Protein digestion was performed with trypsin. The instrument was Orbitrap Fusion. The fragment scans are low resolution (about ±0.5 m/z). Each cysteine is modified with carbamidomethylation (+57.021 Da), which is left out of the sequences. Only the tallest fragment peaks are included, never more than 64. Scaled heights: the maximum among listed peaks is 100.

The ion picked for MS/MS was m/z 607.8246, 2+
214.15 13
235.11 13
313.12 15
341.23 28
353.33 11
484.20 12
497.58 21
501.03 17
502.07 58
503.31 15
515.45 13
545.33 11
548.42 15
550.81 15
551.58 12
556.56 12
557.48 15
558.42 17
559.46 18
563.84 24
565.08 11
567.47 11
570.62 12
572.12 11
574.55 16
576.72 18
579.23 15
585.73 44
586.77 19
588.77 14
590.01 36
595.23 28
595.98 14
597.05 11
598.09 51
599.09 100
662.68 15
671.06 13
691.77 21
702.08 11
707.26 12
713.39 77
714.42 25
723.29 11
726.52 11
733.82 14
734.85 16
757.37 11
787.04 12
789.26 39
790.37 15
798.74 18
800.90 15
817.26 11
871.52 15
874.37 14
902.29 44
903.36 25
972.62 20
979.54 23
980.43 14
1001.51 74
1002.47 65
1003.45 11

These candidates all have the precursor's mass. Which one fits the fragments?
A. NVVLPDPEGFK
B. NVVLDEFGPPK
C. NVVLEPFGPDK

NVVLDEFGPPK, option B. b and y ions that find a matching peak: 7 for A, 11 for B and 7 for C.

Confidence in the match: confident, 99%
Assignments: 214.15 b2; 313.12 b3; 341.23 y3; 545.33 y5; 550.81 y10(2+); 599.09 p-H2O(2+); 789.26 y7; 790.37 y7 isotope; 817.26 b7; 874.37 b8; 902.29 y8; 903.36 y8 isotope; 1001.51 y9